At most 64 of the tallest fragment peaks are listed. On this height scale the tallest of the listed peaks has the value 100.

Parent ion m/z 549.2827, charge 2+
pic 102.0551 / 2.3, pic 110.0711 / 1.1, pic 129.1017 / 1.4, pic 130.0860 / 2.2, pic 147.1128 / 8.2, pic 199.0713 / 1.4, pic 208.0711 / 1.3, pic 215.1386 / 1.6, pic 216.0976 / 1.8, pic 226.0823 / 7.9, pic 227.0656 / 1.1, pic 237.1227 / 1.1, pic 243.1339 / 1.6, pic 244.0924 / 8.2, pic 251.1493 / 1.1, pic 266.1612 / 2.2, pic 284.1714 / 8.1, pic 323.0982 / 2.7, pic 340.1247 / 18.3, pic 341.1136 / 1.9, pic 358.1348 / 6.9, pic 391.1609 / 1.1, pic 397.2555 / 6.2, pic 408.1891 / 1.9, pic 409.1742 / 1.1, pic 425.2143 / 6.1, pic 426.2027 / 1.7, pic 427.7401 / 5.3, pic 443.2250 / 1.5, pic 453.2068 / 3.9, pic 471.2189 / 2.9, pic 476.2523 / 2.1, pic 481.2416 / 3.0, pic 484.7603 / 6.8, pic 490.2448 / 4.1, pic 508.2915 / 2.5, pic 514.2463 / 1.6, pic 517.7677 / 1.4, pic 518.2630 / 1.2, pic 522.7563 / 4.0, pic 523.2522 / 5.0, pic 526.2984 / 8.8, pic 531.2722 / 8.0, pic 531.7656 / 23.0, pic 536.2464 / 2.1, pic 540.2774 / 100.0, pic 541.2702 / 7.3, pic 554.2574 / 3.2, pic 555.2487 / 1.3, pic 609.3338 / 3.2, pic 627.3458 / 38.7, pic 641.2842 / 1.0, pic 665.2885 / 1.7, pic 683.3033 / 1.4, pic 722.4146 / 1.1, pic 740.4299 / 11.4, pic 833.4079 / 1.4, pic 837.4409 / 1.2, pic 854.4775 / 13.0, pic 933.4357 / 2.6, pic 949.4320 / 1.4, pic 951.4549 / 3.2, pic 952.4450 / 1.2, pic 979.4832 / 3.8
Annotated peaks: y1 +K = 147.1128; y2 +H = 284.1714; y3 +L = 397.2555; y4 +E = 526.2984; y5 +T = 627.3458; y6 +L = 740.4299; y7 +N = 854.4775; y7(2+) = 427.7401; y8(2+) +N = 484.7603; b2 +EN = 244.0924; b3 +N = 358.1348; b4 +L = 471.2189; b8 = 951.4549; y1-18 = 129.1017; y1-17 = 130.0860; y2-18 = 266.1612; y4-18 = 508.2915; y5-18 = 609.3338; y6-18 = 722.4146; y7-17 = 837.4409; y8-17(2+) = 476.2523; b2-18 = 226.0823; b2-17 = 227.0656; b3-18 = 340.1247; b4-18 = 453.2068; b5-18 = 554.2574; b6-18 = 683.3033; b8-18 = 933.4357; a1 = 102.0551; a2 = 216.0976; a4 = 443.2250; prec-18(2+) = 540.2774; internal-LT = 215.1386; internal-EL = 243.1339; internal-LH = 251.1493; internal-TELH = 481.2416; Imm-H = 110.0711
Peptide: ENNLTELHK [99%]
Mods: none
Formula: C46H76N14O17
Explained intensity: 77%
Bond coverage: 8 of 8
Precursor neutral mass: 1096.551 Da
Stretches of unproven order: none

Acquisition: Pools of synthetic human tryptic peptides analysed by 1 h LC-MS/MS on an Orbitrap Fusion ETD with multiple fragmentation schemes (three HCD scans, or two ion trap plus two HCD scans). Recorded for this sample: run type: standard. Fragmented using HCD. Sample: chemically synthesised peptides.